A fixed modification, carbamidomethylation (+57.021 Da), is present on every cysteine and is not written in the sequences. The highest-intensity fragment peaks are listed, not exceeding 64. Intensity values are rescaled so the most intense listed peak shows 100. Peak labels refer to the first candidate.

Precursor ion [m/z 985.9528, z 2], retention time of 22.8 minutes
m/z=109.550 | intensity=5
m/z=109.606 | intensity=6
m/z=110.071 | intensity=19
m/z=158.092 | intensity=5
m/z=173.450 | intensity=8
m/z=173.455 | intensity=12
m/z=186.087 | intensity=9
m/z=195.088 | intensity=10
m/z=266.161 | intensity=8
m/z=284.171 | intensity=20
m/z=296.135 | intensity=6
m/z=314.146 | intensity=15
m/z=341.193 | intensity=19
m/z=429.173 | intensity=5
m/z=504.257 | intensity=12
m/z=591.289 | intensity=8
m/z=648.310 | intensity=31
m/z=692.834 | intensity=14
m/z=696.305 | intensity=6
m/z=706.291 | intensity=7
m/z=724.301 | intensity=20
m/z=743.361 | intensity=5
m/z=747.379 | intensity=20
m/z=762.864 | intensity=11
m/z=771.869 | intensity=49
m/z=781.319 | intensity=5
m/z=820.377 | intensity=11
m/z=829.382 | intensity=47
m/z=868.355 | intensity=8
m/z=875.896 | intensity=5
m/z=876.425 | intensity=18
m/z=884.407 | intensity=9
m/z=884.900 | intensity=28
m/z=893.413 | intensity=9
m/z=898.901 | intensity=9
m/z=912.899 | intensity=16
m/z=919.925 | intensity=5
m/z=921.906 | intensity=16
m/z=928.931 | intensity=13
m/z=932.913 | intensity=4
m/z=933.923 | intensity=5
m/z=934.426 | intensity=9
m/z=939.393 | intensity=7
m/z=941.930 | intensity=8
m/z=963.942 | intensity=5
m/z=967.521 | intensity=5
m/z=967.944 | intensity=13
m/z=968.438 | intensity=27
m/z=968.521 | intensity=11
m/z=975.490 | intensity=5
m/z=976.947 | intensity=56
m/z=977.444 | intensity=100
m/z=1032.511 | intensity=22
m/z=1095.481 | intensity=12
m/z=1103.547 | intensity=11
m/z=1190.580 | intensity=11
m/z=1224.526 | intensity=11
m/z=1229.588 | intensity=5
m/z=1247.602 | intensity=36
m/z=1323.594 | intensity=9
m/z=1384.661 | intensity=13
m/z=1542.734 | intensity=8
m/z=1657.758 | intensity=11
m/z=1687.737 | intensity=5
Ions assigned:
* 284.171 = y2 +HK
* 341.193 = y3 +G
* 504.257 = y4 +Y
* 591.289 = y5 +S
* 648.310 = y6 +G
* 747.379 = y7 +V
* 876.425 = y8 +E
* 975.490 = y9 +V
* 1032.511 = y10 +G
* 1103.547 = y11 +A
* 1190.580 = y12 +S
* 1247.602 = y13 +G
* 1384.661 = y14 +H
* 692.834 = y14++
* 743.361 = y15++ +T
* 1542.734 = y16 +G
* 771.869 = y16++
* 1657.758 = y17 +N(+0.98)
* 829.382 = y17++
* 893.413 = y18++ +Q
* 928.931 = y19++ +A
* 186.087 = b2 +NA
* 314.146 = b3 +Q
* 429.173 = b4 +N(+0.98)
* 724.301 = b7 +GTH
* 781.319 = b8 +G
* 868.355 = b9 +S
* 939.393 = b10 +A
* 1095.481 = b12 +GV
* 1224.526 = b13 +E
* 1323.594 = b14 +V
* 1687.737 = b18
* 912.899 = b19++ +H
* 266.161 = y2-H2O
* 1229.588 = y13-H2O
* 762.864 = y16-H2O++
* 820.377 = y17-H2O++
* 884.407 = y18-H2O++
* 884.900 = y18-NH3++
* 919.925 = y19-H2O++
* 296.135 = b3-H2O
* 706.291 = b7-H2O
* 158.092 = a2
* 696.305 = a7
* 976.947 = prec-H2O++
* 977.444 = prec-NH3++
* 195.088 = int HG
* 110.071 = imm(H)
Candidate peptides:
1. NAQN(+0.98)GTHGSAGVEVGSYGHK 0.99
PTMs: deamidation on N4 | Elemental formula: C81H123N27O31 | Precursor mass error: +1.6 ppm | Explained intensity: 84% | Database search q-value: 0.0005 | Precursor neutral mass: 1969.891 Da | Stretches of unproven order: none

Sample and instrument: Species in the dataset: Sulfurospirillum multivorans and Sulfurospirillum cavolei NBRC 109482. The sample: material: cells; extract: crude extract, short SDS gel cleanup. The sample was digested using trypsin. Measured on Orbitrap Fusion (HCD).